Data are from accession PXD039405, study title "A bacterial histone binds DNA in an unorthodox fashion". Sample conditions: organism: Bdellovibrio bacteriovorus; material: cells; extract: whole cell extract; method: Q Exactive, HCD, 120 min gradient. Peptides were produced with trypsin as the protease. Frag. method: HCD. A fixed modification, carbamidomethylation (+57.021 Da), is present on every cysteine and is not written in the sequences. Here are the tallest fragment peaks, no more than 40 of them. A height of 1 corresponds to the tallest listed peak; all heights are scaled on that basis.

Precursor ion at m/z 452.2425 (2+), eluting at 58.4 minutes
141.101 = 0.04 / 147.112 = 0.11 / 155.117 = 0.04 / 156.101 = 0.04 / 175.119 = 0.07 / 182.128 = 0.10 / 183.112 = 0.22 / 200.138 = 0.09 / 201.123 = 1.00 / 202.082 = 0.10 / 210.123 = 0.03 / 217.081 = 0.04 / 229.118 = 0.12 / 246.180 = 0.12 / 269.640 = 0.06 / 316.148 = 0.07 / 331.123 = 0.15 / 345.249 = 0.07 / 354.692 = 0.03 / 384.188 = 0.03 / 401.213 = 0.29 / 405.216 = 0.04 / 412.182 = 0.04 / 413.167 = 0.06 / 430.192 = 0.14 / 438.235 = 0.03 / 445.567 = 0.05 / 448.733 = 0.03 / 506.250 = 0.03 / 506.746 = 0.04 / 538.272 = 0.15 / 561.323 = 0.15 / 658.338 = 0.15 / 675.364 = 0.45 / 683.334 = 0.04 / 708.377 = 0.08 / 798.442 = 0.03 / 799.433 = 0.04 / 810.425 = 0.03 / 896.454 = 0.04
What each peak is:
m/z 147.112: y1
m/z 246.180: y2
m/z 345.249: y3
m/z 561.323: y5
m/z 675.364: y6
m/z 229.118: b2
m/z 430.192: b4
m/z 658.338: y6-NH3
m/z 412.182: b4-H2O
m/z 413.167: b4-NH3
m/z 201.123: a2
m/z 202.082: int NS
m/z 217.081: int SE
m/z 316.148: int SEV
m/z 331.123: int NSE
Top candidate: DLNSEVVK
Assignment confidence: high
Modifications: none | Formula: C38H66N10O15 | Theoretical neutral mass: 902.4709 Da | Mass error: -0.5 ppm | Explained intensity: 62% | Bond coverage: 6 of 7 | From protein: Thiol:disulfide interchange protein (B9G79_14560, A0A1Z3NB67) | Measured neutral mass: 902.470 Da | Order taken from the database: D1-L2
Further peaks fit a co-eluting peptide: QVLDSTGIHPER [z=3] - y1 175.119, y3 401.213, y4 538.272, y6 708.377, y8 896.454